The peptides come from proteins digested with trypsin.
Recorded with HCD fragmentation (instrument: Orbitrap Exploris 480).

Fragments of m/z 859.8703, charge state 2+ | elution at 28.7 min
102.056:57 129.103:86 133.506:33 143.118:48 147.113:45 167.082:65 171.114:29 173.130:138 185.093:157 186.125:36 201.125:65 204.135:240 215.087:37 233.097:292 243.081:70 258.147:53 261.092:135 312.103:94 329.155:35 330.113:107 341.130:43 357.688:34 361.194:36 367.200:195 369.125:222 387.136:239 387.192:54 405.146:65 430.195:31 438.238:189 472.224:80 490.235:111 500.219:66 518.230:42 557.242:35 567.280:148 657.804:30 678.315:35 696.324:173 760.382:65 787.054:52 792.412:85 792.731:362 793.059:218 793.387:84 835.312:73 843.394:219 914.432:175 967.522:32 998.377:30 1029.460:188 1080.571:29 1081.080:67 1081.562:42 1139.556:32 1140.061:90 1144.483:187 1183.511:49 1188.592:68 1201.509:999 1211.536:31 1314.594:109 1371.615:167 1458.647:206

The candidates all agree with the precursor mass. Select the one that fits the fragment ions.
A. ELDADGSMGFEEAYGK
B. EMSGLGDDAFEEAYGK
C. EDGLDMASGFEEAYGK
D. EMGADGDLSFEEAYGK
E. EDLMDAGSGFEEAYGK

Answer: B
Series b and y, matched ions: 7 for A, 18 for B, 7 for C, 9 for D and 7 for E.

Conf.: very strong
Identified fragments: 102.056 a1, 129.103 y1-H2O, 143.118 internal GL-CO, 147.113 y1, 171.114 internal GL, 186.125 y2-H2O, 204.135 y2, 233.097 a2, 243.081 b2-H2O, 258.147 internal SGL, 261.092 b2, 330.113 b3-H2O, 367.200 y3, 387.136 b4-H2O, 405.146 b4, 438.238 y4, 490.235 a5, 500.219 b5-H2O, 518.230 b5, 557.242 b6-H2O, 567.280 y5, 657.804 y12++, 678.315 y6-H2O, 696.324 y6, 843.394 y7, 914.432 y8, 1029.460 y9, 1144.483 y10, 1201.509 y11, 1314.594 y12, 1371.615 y13, 1458.647 y14